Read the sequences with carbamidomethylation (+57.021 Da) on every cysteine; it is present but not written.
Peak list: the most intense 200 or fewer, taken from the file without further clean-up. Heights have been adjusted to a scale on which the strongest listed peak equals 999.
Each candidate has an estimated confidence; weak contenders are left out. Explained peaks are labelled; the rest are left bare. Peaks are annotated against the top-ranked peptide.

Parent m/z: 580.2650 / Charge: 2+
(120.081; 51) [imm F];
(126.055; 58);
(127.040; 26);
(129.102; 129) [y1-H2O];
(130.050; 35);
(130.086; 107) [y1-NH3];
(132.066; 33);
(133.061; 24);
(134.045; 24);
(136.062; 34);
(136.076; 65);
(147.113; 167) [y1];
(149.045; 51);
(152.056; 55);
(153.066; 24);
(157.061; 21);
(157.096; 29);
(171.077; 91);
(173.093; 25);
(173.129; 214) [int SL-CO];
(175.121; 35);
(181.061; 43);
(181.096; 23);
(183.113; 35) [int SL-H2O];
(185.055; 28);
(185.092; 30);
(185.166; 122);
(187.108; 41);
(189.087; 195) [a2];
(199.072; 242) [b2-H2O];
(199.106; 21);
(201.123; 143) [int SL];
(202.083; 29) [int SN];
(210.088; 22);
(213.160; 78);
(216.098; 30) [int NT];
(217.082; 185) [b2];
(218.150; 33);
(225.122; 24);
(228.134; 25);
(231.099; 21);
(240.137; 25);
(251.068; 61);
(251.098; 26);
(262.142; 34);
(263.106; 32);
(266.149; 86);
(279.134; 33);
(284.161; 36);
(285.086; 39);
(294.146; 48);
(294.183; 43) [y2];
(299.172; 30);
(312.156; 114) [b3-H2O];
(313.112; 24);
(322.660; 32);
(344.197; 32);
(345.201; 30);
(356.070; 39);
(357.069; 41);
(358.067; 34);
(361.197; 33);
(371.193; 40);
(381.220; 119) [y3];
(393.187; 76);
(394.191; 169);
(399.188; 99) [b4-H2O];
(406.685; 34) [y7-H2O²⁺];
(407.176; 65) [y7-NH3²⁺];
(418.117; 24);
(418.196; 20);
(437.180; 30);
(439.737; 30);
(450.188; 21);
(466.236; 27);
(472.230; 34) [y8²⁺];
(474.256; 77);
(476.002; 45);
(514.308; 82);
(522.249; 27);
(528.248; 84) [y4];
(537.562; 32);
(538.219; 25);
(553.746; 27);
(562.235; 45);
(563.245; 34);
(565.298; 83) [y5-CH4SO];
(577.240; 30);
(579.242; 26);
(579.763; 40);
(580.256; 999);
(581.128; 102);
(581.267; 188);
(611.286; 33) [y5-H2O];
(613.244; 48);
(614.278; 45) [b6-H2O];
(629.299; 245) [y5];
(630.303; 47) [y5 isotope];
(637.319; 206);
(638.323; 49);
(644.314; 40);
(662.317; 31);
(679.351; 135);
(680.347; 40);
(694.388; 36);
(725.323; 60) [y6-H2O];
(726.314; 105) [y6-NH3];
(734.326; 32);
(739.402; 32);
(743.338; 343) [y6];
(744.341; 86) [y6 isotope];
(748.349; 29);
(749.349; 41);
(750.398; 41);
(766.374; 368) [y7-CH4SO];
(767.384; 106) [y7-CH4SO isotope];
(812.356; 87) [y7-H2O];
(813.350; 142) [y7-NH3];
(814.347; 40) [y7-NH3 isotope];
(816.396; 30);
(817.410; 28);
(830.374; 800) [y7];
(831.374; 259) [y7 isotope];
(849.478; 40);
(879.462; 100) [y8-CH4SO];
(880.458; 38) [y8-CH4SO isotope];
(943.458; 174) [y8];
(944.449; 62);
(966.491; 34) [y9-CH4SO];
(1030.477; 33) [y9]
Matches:
  ESLSNTM[+15.9949]SFK (prob. 99%)
Calculated monoisotopic mass: 1158.5227 Da
Mass error: -6.2 ppm
Matched intensity: 52%
Bonds covered: 9 of 9
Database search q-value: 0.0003
Source protein: DNA, SC113 (AO090113000195, Q2U5C8)
Organism: Aspergillus oryzae
Residues whose order the peaks leave open: none

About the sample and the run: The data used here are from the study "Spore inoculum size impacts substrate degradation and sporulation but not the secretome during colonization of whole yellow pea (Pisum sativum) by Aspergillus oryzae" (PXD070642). The study covers Lathyrus oleraceus and Aspergillus oryzae RIB40. The sample: material: aqueous extract of colonized pea; time: 7 days; medium: whole yellow pea (solid-state fermentation). Proteins were proteolysed with trypsin. Mass spectrometer: Orbitrap Exploris 480.